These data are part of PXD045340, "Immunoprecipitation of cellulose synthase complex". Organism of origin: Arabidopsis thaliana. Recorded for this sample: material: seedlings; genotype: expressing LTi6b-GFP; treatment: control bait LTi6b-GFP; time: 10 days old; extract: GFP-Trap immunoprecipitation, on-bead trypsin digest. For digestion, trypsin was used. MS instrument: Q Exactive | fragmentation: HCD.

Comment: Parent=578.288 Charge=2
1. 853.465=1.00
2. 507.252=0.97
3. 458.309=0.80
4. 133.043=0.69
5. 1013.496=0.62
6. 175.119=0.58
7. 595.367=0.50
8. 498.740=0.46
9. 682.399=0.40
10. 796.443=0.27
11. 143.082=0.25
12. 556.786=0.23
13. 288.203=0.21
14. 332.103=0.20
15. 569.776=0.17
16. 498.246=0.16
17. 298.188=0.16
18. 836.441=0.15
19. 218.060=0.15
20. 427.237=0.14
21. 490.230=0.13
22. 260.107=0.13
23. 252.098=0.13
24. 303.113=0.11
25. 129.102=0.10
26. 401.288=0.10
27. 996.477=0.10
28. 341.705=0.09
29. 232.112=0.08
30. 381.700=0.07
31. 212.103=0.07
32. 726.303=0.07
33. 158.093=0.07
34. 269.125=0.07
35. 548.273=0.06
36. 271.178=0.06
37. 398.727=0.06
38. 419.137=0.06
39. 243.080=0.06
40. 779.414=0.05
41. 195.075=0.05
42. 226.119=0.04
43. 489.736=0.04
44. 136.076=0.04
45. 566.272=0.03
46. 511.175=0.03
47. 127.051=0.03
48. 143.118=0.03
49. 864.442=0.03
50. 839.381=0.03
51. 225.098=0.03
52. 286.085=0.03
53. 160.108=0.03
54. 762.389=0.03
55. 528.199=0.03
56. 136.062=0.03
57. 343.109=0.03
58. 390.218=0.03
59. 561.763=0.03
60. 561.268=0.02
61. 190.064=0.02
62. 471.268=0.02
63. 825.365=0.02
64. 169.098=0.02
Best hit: (+43.01)-VC(+57.02)GNSHGLIR [very likely]
PTMs: carbamylation on the N-terminus and carbamidomethylation on C2 | Calculated mass: 1154.5615 Da | Backbone bonds with an ion: 9 of 9 | Measured neutral mass: 1154.561 Da
Peak assignments:
* 175.119 = y(1)+
* 288.203 = y(2)+
* 401.288 = y(3)+
* 458.309 = y(4)+
* 595.367 = y(5)+
* 298.188 = y(5)++
* 682.399 = y(6)+
* 341.705 = y(6)++
* 796.443 = y(7)+
* 398.727 = y(7)++
* 853.465 = y(8)+
* 427.237 = y(8)++
* 1013.496 = y(9)+
* 507.252 = y(9)++
* 143.082 = b(1)+
* 303.113 = b(2)+
* 158.093 = y(1)-NH3+
* 271.178 = y(2)-NH3+
* 779.414 = y(7)-NH3+
* 836.441 = y(8)-NH3+
* 996.477 = y(9)-NH3+
* 498.246 = y(9)-H2O++
* 498.740 = y(9)-NH3++
* 569.776 = p-NH3++
* 190.064 = internal-C(+57.02)G-CO
* 218.060 = internal-C(+57.02)G
* 225.098 = internal-SH
* 332.103 = internal-C(+57.02)GN
* 419.137 = internal-C(+57.02)GNS
* 133.043 = Imm-C(cam)